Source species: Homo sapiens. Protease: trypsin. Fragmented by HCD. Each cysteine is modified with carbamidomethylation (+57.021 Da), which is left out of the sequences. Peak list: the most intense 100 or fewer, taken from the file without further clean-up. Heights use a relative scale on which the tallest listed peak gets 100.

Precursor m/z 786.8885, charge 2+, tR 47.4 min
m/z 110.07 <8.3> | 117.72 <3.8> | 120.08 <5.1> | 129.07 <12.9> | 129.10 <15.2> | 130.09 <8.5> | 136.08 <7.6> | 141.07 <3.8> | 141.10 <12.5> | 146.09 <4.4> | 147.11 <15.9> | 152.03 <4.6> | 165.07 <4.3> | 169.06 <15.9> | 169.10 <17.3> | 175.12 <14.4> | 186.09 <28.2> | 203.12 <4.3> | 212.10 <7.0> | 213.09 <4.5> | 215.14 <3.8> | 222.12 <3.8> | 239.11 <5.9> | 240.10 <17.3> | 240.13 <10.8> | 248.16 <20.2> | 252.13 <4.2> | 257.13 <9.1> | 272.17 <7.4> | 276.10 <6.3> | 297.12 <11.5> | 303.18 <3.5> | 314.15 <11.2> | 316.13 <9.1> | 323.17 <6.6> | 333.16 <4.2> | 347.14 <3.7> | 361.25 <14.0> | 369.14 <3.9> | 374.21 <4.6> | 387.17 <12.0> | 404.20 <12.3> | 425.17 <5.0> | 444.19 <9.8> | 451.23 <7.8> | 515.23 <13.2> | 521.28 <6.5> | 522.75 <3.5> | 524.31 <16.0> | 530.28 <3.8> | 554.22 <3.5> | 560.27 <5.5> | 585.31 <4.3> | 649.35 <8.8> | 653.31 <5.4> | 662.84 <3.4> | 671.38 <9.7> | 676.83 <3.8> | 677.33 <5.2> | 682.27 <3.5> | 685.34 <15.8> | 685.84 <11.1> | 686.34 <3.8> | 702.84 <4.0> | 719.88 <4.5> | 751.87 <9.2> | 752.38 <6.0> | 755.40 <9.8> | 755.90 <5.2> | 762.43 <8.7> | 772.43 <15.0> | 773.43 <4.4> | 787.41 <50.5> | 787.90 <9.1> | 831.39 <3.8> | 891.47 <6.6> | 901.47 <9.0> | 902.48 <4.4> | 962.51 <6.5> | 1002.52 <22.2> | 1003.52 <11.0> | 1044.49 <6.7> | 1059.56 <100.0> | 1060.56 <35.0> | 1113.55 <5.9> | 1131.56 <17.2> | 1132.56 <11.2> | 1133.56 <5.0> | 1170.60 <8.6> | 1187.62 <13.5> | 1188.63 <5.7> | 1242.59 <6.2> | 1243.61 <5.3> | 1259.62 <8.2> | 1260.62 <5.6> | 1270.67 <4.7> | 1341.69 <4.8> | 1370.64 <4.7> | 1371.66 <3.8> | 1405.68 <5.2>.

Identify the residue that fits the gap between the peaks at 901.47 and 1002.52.
Here the gap is 101.05, a match for threonine (T) with its residue mass of 101.05.

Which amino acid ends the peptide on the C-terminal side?
Lysine, symbol K.

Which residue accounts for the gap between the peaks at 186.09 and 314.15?
Between the peaks lies a gap of 128.06, matching glutamine (Q), for which the residue mass is 128.06.

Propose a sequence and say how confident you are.
GQQQETETFYLTK (confidence 0.90)

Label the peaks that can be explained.
b2 186.09; y8 1002.52; y2 248.16; y9 1131.56; y4 524.31; b2-NH3 169.06; y1 147.11; y11-H2O++ 685.34; y1-H2O 129.10; y6 772.43; y3 361.25; b3-NH3 297.12; b3 314.15; y9 isotope 1132.56; y11-H2O++ isotope 685.84; y8 isotope 1003.52; y6-NH3 755.40; y5 671.38; y7 901.47; y1-NH3 130.09; y10 1259.62; y7++ 451.23; Imm-Y 136.08; y10-NH3 1242.59; y9-H2O 1113.55; y10 isotope 1260.62; Imm-F 120.08; y9 2nd isotope 1133.56; y11-NH3 1370.64; y6 isotope 773.43; y7 isotope 902.48; y11-H2O++ 2nd isotope 686.34; b5-NH3 554.22

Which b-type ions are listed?
b2 and b3.

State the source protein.
Rho GTPase-activating protein 4 (ARHGAP4, P98171), residues 431 to 443.

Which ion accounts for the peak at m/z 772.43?
What appears at m/z 772.43 is y6, namely the last 6 residues (TFYLTK), charge 1+.